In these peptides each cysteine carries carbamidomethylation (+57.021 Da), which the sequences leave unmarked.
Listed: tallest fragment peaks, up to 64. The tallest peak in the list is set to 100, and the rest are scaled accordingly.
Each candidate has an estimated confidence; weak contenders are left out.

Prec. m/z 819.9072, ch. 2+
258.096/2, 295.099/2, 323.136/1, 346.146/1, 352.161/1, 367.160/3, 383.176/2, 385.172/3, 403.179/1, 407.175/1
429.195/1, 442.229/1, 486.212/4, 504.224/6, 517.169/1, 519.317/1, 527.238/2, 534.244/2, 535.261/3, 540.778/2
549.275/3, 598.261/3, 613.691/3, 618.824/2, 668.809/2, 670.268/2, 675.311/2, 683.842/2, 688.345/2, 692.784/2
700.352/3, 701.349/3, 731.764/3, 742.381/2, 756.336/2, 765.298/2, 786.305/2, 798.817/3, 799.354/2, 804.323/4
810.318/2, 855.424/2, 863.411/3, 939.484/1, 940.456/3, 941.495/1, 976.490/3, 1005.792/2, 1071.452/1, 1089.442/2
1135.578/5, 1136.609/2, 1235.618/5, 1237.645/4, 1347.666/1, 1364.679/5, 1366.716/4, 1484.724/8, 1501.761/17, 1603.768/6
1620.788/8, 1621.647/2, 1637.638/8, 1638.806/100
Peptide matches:
- HHQTPVYLGATAGMR (prob. 99%)
Modifications: none; Formula: C71H111N23O20S; Error: -6.0 ppm; Backbone bonds with an ion: 8 of 14; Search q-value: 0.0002; Species: Mus musculus; Residues whose order the peaks leave open: P5-V6, G9-A10, T11-R15
What each peak is: y5 535.261, y9 939.484, y11 1135.578, y12(2+) 618.824, y13 1364.679, y14 1501.761, b3 403.179, b4 504.224, b6 700.352, b7 863.411, b8 976.490, y3-17 346.146, y13-17 1347.666, y14-17 1484.724, y14-18(2+) 742.381, b3-18 385.172, b4-18 486.212, precursor 1638.806

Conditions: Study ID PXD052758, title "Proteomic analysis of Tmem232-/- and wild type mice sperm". Organism(s): Mus musculus. Recorded for this sample: material: sperm from caudal epididymis; time: 8 weeks old; multiplexed genotypes: Tmem232 knockout and wild type. Enzyme used for proteolysis: trypsin. Instrument: timsTOF Pro. The software merged each recognised isotope cluster into one peak at charge 1.